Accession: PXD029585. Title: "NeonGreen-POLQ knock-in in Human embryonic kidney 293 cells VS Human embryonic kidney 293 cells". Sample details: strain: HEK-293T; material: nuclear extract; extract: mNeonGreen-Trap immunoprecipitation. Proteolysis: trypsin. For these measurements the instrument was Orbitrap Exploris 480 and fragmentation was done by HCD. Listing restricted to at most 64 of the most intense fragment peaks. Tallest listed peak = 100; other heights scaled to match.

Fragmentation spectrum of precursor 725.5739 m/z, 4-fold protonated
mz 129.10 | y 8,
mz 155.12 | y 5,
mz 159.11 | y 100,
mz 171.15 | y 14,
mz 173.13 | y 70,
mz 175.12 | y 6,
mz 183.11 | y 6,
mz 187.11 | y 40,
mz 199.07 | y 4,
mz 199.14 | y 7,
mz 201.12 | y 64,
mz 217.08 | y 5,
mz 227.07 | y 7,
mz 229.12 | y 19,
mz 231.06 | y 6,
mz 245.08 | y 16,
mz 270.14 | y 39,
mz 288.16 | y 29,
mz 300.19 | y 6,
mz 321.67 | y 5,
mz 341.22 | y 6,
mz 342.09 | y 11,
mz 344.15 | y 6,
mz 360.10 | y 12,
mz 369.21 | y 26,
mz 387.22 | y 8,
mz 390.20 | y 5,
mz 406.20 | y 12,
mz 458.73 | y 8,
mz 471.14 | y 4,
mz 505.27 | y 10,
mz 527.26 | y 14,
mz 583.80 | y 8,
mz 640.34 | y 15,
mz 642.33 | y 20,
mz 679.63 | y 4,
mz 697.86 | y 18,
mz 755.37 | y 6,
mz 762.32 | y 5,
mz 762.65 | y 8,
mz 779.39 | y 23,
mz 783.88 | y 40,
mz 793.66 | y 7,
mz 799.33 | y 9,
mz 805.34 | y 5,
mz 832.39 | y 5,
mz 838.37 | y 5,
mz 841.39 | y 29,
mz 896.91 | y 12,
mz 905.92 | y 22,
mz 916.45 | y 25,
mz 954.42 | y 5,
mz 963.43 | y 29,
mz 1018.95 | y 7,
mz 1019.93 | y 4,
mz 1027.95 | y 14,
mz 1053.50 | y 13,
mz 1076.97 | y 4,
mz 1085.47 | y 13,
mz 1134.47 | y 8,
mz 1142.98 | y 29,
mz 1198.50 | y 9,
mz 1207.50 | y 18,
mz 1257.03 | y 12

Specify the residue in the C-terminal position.
R, that is, arginine.

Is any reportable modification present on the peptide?
None.

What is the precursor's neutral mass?
Multiplying (m/z − 1.00728) by 4 gives a neutral mass of 2898.266 Da.

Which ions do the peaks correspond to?
175.12 is y1 | 406.20 is y4 | 505.27 is y5 | 642.33 is y6 | 321.67 is y6++ | 779.39 is y7 | 390.20 is y7++ | 916.45 is y8 | 458.73 is y8++ | 1053.50 is y9 | 527.26 is y9++ | 583.80 is y10++ | 640.34 is y11++ | 697.86 is y12++ | 755.37 is y13++ | 783.88 is y14++ | 841.39 is y15++ | 905.92 is y16++ | 963.43 is y17++ | 1027.95 is y18++ | 1085.47 is y19++ | 1142.98 is y20++ | 762.32 is y20+++ | 1207.50 is y21++ | 805.34 is y21+++ | 1257.03 is y22++ | 187.11 is b2 | 288.16 is b3 | 387.22 is b4 | 832.39 is y15-H2O++ | 896.91 is y16-H2O++ | 954.42 is y17-H2O++ | 1018.95 is y18-H2O++ | 1134.47 is y20-NH3++ | 1198.50 is y21-H2O++ | 270.14 is b3-H2O | 369.21 is b4-H2O | 159.11 is a2 | 171.15 is internal-VV-CO | 173.13 is internal-VT-CO | 183.11 is internal-VT-H2O | 199.14 is internal-VV | 201.12 is internal-VT | 217.08 is internal-ED-CO | 227.07 is internal-ED-H2O | 229.12 is internal-VE | 231.06 is internal-DD | 245.08 is internal-ED | 300.19 is internal-VTV | 342.09 is internal-EDD-H2O | 344.15 is internal-VED | 360.10 is internal-EDD | 762.65 is y20+++ M+1

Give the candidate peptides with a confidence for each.
#1 SVTVVEDDEDEDGDDLLHHHHVSGSR - 99%

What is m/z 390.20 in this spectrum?
mz=390.20; ion=y7++; description=the last 7 residues (HHVSGSR), charge 2+

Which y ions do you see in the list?
y1, y4, y5, y6, y7, y8, y9, y10, y11, y12, y13, y14, y15, y16, y17, y18, y19, y20, y21 and y22.

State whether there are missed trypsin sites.
None were missed.